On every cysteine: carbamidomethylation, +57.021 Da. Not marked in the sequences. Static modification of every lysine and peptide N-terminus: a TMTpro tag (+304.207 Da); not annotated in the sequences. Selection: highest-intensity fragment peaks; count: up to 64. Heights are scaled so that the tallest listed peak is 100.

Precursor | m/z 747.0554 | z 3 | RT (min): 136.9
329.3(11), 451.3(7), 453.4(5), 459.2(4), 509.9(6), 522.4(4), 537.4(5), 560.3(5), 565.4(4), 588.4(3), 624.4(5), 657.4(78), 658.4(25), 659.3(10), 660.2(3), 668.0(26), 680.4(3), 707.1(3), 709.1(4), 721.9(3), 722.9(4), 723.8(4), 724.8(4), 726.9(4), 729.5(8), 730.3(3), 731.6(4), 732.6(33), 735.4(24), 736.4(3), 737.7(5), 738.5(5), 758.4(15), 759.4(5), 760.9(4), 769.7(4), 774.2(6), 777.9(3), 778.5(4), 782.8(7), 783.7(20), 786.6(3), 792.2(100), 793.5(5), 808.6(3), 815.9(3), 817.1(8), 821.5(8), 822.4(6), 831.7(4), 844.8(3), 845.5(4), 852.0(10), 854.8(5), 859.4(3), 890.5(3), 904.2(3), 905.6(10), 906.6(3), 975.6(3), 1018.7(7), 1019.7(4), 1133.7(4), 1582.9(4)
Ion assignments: 560.3 y4; 657.4 y5 +P; 329.3 y5^2+; 758.4 y6 +T; 1018.7 b7; 1133.7 b8 +D; 624.4 b9^2+ +N; 1582.9 b12 +SFT; 792.2 b12^2+; 732.6 b11-H2O^2+; 668.0 y11^2+ or b10^2+; 905.6 b6 or y7; 658.4 y5 isotope; 759.4 y6 isotope; 1019.7 b7 isotope
Suggested sequence: SVSDVLLDNSFTPPCQR, near certain
Mods: only the fixed ones
Error: +7.5 ppm
Explained intensity: 56%
Protein: Acetyl-CoA carboxylase 1 (ACACA, Q13085)
Position in protein: 1216-1232
Measured neutral mass: 2238.144 Da
Termini: one end was not made by the enzyme
Order not shown by the fragments: S1-L7, S10-F11, P14-R17

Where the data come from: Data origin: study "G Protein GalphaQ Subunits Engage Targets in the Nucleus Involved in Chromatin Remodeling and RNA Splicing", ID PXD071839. The sample was sourced from Homo sapiens. Conditions of this sample: strain: HEK293A; material: cells; extract: streptavidin pulldown of biotinylated proteins; multiplexed conditions: Galphaq(Q209L)-TurboID, Galphaq(wild type)-TurboID, TurboID-CaaX control. The protease here was trypsin. Acquisition details: instrument Orbitrap Fusion, fragmentation CID. MS2 resolution: low (0.5 m/z tolerance).